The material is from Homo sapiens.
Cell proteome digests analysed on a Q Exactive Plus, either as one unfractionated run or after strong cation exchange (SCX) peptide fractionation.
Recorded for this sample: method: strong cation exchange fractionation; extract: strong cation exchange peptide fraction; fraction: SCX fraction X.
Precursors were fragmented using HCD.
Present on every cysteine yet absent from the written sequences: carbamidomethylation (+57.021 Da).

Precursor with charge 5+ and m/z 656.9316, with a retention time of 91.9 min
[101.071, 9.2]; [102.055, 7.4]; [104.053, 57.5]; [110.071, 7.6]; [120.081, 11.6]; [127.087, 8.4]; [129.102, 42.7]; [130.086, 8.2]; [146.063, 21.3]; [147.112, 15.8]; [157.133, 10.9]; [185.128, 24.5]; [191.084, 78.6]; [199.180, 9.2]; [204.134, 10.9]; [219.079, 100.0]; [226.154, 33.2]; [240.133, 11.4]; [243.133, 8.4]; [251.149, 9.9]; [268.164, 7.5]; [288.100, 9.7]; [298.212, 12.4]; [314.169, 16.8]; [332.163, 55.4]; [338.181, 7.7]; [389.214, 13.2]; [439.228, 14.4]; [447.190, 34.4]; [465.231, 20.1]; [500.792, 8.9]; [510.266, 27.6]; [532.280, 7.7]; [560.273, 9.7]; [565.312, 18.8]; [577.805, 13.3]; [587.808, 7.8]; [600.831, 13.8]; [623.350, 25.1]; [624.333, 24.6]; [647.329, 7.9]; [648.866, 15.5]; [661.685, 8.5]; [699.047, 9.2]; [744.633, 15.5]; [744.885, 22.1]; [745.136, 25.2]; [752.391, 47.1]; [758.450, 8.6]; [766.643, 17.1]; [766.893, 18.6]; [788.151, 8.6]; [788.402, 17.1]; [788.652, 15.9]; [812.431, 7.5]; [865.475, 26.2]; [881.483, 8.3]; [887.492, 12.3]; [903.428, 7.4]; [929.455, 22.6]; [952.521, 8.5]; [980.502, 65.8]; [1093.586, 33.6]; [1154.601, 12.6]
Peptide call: MSSPCHIEMILTEKEQIVPKPEEEVAQK (0.60)
Precursor neutral mass: 3279.622 Da
Fragment annotation:
m/z 101.071: imm(Q)
m/z 102.055: imm(E)
m/z 104.053: imm(M)
m/z 110.071: imm(H)
m/z 129.102: y1-H2O
m/z 130.086: y1-NH3
m/z 147.112: y1
m/z 191.084: a2
m/z 219.079: b2
m/z 288.100: b3-H2O
m/z 465.231: y8++
m/z 577.805: y10++
m/z 699.047: y18+++
m/z 812.431: y14++
m/z 929.455: y8
m/z 1154.601: y10